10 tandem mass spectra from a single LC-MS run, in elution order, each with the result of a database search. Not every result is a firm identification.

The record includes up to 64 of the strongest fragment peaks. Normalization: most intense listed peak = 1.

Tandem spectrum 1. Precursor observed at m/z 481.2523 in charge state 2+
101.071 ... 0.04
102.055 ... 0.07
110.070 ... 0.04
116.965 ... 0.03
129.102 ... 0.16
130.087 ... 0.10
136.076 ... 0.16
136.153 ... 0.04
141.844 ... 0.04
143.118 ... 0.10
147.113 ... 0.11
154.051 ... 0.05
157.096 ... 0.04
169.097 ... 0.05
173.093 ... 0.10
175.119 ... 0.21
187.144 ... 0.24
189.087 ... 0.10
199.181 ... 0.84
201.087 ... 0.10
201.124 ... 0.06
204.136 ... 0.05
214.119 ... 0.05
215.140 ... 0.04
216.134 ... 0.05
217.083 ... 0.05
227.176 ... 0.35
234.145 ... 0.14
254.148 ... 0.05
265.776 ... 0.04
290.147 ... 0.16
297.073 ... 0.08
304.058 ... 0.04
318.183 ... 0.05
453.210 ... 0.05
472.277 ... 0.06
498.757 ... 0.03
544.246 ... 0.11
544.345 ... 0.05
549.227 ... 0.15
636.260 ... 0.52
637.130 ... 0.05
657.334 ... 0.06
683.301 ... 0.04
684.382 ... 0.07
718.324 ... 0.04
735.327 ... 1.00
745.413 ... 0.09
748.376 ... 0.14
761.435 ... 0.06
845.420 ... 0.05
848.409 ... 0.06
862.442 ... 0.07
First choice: LIVSGSDDR
Chance of being right: 0.95
Matched intensity: 50% | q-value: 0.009
Peak identities: y1 at 175.119, y2 at 290.147, y5 at 549.227, y6 at 636.260, y7 at 735.327, y8 at 848.409, b2 at 227.176, a2 at 199.181
Further peaks fit a co-eluting peptide: RQSDGLTTEYDR (3+), giving y3 at 453.210, b5 at 544.246, b6 at 657.334, y5 at 683.301

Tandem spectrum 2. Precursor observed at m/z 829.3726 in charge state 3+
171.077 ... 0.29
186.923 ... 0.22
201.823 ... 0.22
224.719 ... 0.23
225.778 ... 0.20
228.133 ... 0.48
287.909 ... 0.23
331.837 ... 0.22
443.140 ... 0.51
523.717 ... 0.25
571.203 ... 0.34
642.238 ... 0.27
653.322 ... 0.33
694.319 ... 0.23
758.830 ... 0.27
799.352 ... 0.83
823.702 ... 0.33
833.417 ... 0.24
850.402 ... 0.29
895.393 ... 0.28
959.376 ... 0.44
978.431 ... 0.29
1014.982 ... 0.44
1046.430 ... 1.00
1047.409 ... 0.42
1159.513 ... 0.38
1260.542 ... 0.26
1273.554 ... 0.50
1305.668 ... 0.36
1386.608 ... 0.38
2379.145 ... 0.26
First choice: QSEDAGAQALELNLSC(cam)PHGM(ox)GER
Chance of being right: 0.90
Matched intensity: 53% | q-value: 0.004 | From protein: Dihydropyrimidine dehydrogenase [NADP(+)] (RvY_09459-1, A0A1D1VBV4)
Peak identities: y7 at 799.352, y8 at 959.376, y9 at 1046.430, y9++ at 523.717, y10 at 1159.513, y11 at 1273.554, y12 at 1386.608, y15++ at 850.402, y8-CH4SO at 895.393, b4-NH3 at 443.140, b6-NH3 at 571.203, b7-NH3 at 642.238, precursor-NH3+++ at 823.702

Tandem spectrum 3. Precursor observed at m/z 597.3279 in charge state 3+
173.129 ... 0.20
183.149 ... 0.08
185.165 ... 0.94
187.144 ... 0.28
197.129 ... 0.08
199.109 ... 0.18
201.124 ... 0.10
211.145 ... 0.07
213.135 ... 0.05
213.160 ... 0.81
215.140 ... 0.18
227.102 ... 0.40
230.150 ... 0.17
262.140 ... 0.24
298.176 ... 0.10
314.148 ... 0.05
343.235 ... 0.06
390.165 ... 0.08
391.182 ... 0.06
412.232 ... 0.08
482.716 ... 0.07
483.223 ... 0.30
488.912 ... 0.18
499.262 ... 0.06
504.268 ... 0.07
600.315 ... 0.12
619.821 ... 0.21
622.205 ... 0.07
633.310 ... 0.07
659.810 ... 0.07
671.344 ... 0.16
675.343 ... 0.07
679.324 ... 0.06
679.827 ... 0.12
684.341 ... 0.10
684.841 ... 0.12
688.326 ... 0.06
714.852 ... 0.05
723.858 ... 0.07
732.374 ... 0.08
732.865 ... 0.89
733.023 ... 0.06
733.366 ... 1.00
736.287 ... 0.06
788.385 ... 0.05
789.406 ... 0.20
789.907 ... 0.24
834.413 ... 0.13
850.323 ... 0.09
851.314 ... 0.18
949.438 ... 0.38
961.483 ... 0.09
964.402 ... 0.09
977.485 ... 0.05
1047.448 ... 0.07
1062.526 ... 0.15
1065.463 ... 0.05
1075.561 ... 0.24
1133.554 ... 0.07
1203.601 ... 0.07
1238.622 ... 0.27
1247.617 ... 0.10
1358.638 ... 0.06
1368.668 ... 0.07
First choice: VLLPEYGGTKVELEDK
Chance of being right: 0.90
Matched intensity: 53% | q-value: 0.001 | From protein: 10 kDa heat shock protein, mitochondrial (RvY_09960-1, A0A1D1VGI4)
Peak identities: y2 at 262.140, y3 at 391.182, y4 at 504.268, y5 at 633.310, y6 at 732.374, y10 at 1075.561, y11 at 1238.622, y11++ at 619.821, y12++ at 684.341, y13++ at 732.865, y13+++ at 488.912, y14++ at 789.406, b2 at 213.160, y13-H2O++ at 723.858, a2 at 185.165, int(PEY) at 390.165, y12++ iso1 at 684.841, y13++ iso1 at 733.366, y14++ iso1 at 789.907

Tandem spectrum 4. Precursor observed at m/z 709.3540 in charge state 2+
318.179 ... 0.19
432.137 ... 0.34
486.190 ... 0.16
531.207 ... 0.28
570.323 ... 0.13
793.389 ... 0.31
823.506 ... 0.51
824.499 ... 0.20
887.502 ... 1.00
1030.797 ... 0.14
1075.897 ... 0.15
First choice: DSDNVPM(ox)ILVGNK
Chance of being right: 0.80
Peak identities: y3 at 318.179, y8 at 887.502, b4 at 432.137, b5 at 531.207, y8-CH4SO at 823.506

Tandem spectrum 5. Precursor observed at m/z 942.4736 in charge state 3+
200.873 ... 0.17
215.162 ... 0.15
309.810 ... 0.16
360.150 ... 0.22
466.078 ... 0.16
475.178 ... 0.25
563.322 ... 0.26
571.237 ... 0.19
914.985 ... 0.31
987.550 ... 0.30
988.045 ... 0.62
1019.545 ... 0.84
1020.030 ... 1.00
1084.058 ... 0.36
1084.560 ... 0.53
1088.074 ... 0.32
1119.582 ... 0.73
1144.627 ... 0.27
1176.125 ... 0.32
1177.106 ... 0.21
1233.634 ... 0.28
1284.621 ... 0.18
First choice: SGNTDLAEPIAIRPTSETVM(ox)YPTFAK
Chance of being right: 0.60
Peak identities: y5 at 563.322, y18++ at 1019.545, y19++ at 1084.058, y20++ at 1119.582, y21++ at 1176.125, y22++ at 1233.634, b4 at 360.150, b5 at 475.178, b6-NH3 at 571.237, y19++ iso1 at 1084.560

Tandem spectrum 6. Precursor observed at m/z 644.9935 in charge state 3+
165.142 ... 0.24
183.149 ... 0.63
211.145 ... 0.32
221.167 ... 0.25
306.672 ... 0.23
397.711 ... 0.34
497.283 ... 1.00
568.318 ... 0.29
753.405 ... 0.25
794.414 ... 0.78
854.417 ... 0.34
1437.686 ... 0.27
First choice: DGIPILETGENPEAPQPR
Chance of being right: 0.60
Peak identities: y4 at 497.283, y5 at 568.318, y7 at 794.414, y7++ at 397.711, y13 at 1437.686, int(IP-CO) at 183.149, int(IP) at 211.145

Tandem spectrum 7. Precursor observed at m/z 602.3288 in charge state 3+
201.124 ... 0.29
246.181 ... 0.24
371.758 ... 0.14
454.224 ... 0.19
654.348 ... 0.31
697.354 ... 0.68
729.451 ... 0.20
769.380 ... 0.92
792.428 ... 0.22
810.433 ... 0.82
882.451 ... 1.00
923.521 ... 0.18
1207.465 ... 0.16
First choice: DLKPENLLIDSTGYVK
Chance of being right: 0.90
Matched intensity: 87% | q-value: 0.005
Peak identities: y2 at 246.181, y6 at 654.348, y7 at 769.380, y8 at 882.451, b6 at 697.354, b7 at 810.433, b8 at 923.521, b7-H2O at 792.428, a2 at 201.124

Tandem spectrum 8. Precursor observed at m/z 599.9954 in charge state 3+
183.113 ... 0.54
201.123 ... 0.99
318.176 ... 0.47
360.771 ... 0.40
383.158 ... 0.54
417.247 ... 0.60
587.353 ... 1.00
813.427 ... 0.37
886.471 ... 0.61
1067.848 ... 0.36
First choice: EVGDVSLLVNNAGIVNGK
Chance of being right: 0.90
Matched intensity: 78% | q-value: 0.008 | From protein: Uncharacterized protein (RvY_15413-1, A0A1D1VUU8)
Peak identities: y3 at 318.176, y4 at 417.247, y6 at 587.353, y9 at 886.471, b8 at 813.427, b4-H2O at 383.158, a2 at 201.123

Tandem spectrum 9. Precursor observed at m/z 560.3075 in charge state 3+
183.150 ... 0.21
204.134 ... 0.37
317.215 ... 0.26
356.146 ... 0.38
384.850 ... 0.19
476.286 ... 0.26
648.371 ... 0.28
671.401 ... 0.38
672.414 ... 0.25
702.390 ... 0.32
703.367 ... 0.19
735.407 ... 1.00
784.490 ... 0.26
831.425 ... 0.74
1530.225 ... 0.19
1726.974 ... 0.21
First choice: KVFTPEEISAM(ox)ILGK
Chance of being right: 0.99
Matched intensity: 65% | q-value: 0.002
Peak identities: y2 at 204.134, y3 at 317.215, y6 at 648.371, y7 at 735.407, b4 at 476.286, b7 at 831.425, y8-CH4SO at 784.490, int(PEE) at 356.146

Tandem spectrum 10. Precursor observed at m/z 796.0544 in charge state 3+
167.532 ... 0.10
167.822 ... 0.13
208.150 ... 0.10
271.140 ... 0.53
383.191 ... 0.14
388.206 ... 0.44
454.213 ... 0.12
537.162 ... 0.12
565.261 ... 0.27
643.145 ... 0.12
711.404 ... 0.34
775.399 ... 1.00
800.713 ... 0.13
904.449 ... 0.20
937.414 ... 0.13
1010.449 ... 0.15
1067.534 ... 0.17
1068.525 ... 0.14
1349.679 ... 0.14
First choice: GVNLAEFEITGSTYEPLGDVM(ox)K
Chance of being right: 0.60
Peak identities: y5 at 565.261, y7 at 775.399, y7++ at 388.206, y8 at 904.449, b3 at 271.140, y7-CH4SO at 711.404, int(PLGD) at 383.191

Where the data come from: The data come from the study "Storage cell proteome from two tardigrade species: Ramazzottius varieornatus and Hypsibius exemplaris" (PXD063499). The study's record names Ramazzottius varieornatus and Hypsibius exemplaris. Two tardigrade species with different desiccation tolerance were compared by proteomics of their isolated storage cells, aiming to identify protein differences that could explain the tolerance disparity. Storage cells were isolated from starved adult animals of each species. Sample conditions: material: storage cells; treatment: starved 48 h. Digestion was done with trypsin. Mass spectrometer: Orbitrap Exploris 480. Fragmentation method: HCD.